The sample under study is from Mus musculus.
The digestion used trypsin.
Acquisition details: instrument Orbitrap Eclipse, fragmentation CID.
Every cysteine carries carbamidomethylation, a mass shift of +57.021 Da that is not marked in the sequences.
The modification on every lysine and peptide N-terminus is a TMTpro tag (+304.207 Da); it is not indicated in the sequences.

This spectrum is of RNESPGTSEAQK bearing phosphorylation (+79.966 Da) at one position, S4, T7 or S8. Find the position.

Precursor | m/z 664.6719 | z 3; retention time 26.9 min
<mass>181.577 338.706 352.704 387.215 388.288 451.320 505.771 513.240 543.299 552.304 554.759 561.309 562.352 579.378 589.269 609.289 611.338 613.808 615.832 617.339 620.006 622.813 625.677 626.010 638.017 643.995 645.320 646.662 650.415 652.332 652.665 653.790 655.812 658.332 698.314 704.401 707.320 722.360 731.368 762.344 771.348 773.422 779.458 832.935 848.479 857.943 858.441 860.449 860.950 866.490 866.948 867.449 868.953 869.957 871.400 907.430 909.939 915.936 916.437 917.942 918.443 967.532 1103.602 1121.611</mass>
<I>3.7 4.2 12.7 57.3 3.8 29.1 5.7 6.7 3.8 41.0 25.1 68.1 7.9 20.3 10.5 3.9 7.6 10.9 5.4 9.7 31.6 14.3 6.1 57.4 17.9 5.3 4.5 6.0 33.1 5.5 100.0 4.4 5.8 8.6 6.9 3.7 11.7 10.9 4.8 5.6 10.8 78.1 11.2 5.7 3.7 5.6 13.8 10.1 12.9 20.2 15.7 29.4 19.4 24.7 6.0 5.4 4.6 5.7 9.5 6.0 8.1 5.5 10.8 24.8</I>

What is seen for b6^2 at 513.240, y8^2 at 561.309 and y8 at 1121.611 fits S4 and does not fit T7. Checked against y8^2 at 561.309, y5 at 866.490 and y8 at 1121.611: S4 fits, no fit for S8. The site of modification is S4; the peptide is RNES[Phospho]PGTSEAQK.

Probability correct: 99%
Annotated peaks: b4-H3PO4 at 773.422, y8^2 at 561.309, b4-H3PO4^2 at 387.215, y8-H2O^2 at 552.304, y3 at 650.415, y1 at 451.320, b7-H2O^2 at 554.759, y8 at 1121.611, y2 at 579.378, y5 at 866.490, b9-H3PO4^2 at 622.813, b3^2 at 352.704, b10^2 at 707.320, y4 at 779.458, b11-H3PO4^2 at 722.360, y8-H2O at 1103.602, b11^2 at 771.348, b10-H3PO4^2 at 658.332, y2-NH3 at 562.352, b10-H2O^2 at 698.314, b6^2 at 513.240, b4 at 871.400, b11-H2O^2 at 762.344, y6 at 967.532, y5-H2O at 848.479, b3 at 704.401